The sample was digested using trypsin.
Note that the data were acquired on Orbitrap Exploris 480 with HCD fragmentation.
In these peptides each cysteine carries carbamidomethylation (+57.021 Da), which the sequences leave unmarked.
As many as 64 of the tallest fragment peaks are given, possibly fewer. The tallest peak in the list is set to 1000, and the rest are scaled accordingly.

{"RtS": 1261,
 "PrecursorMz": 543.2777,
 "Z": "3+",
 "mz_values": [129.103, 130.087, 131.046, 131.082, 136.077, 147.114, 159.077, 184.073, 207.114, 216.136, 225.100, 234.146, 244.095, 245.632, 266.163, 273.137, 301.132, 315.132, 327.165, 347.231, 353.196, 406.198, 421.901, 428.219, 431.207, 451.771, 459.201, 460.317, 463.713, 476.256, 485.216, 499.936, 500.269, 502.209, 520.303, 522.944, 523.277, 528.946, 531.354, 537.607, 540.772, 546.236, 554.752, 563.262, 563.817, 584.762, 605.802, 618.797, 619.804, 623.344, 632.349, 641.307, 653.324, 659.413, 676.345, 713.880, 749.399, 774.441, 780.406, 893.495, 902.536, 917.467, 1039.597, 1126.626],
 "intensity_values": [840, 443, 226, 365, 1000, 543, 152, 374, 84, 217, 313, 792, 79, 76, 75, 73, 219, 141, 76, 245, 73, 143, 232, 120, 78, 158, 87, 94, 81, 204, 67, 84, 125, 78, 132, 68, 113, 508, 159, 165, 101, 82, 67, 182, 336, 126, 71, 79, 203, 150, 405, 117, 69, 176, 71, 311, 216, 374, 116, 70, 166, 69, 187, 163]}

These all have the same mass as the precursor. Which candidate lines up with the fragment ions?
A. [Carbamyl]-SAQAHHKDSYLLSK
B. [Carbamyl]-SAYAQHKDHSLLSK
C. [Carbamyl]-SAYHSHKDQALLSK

Selected: C, [Carbamyl]-SAYHSHKDQALLSK. Matches among the b and y ions: 9 for A, 10 for B and 21 for C.

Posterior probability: 90%
Identified fragments:
y1: 147.114
y2: 234.146
y3: 347.231
y4: 460.317
y5: 531.354
y6: 659.413
y7: 774.441
y8: 902.536
y8++: 451.771
y9: 1039.597
y9++: 520.303
y10: 1126.626
y10++: 563.817
y11++: 632.349
y11+++: 421.901
y12++: 713.880
y12+++: 476.256
y13++: 749.399
y13+++: 499.936
b1: 131.046
b4: 502.209
b8++: 485.216
b10++: 584.762
b11++: 641.307
y1-H2O: 129.103
y1-NH3: 130.087
y2-H2O: 216.136
y11-H2O++: 623.344
b2-H2O: 184.073
parent-NH3+++: 537.607
internal HS: 225.100
internal DQ: 244.095
internal HK: 266.163
internal YH-CO: 273.137
internal YH: 301.132
internal DQA: 315.132
internal SHK: 353.196
internal DQAL: 428.219
internal AYHS: 459.201
immonium Y: 136.077
y13+++ M+1: 500.269